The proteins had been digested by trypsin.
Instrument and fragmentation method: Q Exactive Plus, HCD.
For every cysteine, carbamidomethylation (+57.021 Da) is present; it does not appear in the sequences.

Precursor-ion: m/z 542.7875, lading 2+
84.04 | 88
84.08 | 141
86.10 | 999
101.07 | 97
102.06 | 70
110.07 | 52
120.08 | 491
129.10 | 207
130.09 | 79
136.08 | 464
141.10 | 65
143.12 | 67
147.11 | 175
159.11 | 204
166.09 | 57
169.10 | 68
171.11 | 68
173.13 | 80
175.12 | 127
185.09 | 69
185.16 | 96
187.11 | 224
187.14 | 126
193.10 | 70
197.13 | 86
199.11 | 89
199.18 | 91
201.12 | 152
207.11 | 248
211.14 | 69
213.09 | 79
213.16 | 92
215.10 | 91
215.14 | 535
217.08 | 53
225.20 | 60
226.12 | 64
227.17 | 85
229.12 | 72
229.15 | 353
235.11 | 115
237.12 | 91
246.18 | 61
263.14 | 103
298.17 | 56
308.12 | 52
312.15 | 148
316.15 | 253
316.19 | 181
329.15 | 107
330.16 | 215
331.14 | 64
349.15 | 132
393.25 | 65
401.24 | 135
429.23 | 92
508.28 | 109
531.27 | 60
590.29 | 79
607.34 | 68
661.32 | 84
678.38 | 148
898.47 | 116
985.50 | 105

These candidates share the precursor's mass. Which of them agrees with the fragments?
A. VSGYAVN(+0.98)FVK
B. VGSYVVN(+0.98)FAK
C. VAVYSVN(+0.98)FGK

Answer: A, VSGYAVN(+0.98)FVK.

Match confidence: almost certain, 99%
Peak annotations:
84.08 immonium K-NH3
120.08 immonium F
129.10 y1-H2O
130.09 y1-NH3
136.08 immonium Y
147.11 y1
159.11 a2
169.10 b2-H2O
187.11 b2
226.12 b3-H2O
229.15 y2-NH3
246.18 y2
308.12 internal SGY
393.25 y3
508.28 y4
607.34 y5
678.38 y6
898.47 y8
985.50 y9